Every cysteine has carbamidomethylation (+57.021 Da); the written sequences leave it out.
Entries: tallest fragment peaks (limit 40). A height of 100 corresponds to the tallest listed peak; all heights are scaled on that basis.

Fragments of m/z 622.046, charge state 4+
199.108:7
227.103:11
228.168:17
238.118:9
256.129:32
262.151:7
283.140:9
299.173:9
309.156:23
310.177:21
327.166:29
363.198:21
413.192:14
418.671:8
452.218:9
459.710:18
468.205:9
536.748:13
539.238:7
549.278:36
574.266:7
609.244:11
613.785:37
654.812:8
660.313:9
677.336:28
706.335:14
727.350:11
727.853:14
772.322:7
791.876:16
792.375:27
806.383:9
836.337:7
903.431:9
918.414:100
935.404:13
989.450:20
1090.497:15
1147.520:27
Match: FQHFATQAIHSGQEPEQWTSR
P(correct): 90%
Molecular formula: C110H157N33O34
Calculated mass: 2484.1571 Da
Backbone bonds with an ion: 8 of 20
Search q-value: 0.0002
Protein's organism: Equus caballus
Interpreted peaks:
549.278	y4
677.336	y5
792.375	b14 2+ M+1
1147.520	b20-NH3 2+
363.198	y3
791.876	b14 2+
413.192	b3
727.853	b13 2+ M+1
727.350	b13 2+
903.431	y7
660.313	y5-NH3
452.218	y7 2+
806.383	y6
654.812	b12-NH3 2+
262.151	y2

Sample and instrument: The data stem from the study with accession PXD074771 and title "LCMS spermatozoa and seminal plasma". The sample originates from Equus caballus. Conditions of this sample: material: seminal plasma. Peptides were produced with trypsin as the protease. Which instrument and fragmentation? Q Exactive HF and HCD.